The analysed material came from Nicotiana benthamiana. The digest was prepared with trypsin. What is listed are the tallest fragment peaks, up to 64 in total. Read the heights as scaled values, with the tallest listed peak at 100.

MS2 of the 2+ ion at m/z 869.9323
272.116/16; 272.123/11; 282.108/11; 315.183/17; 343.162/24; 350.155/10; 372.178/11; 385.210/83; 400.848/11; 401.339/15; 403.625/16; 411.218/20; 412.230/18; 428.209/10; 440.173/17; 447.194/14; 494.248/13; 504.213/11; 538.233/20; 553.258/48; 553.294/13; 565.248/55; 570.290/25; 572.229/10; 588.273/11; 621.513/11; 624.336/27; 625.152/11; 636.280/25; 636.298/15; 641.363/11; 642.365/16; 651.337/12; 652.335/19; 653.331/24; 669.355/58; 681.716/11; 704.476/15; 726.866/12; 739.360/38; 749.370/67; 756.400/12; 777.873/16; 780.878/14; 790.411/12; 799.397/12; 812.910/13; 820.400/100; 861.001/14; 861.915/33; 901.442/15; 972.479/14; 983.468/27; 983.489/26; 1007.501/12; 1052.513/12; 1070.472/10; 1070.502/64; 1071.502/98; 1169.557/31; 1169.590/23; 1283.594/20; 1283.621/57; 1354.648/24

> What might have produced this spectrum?
1. AAELANVSYALADDSTK (prob. 99%)

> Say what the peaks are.
ion	m/z
b3	272.123
b4	385.210
b6-NH3	553.258
y5	565.248
b6	570.290
y6	636.280
a7	641.363
b7-H2O	651.337
b7-NH3	652.335
b7	669.355
b8-NH3	739.360
y7	749.370
b8	756.400
y8	820.400
b9-H2O	901.442
b10-H2O	972.479
y9	983.468
y10	1070.502
y11	1169.557
y12	1283.621
y13	1354.648

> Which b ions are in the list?
b3, b4, b6, b7 and b8.

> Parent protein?
Probable alanine--tRNA ligase, chloroplastic (LOC104219178, A0A1U7W1I3, Nicotiana sylvestris), residues 343 to 359 (other genes whose proteins hold it: 2).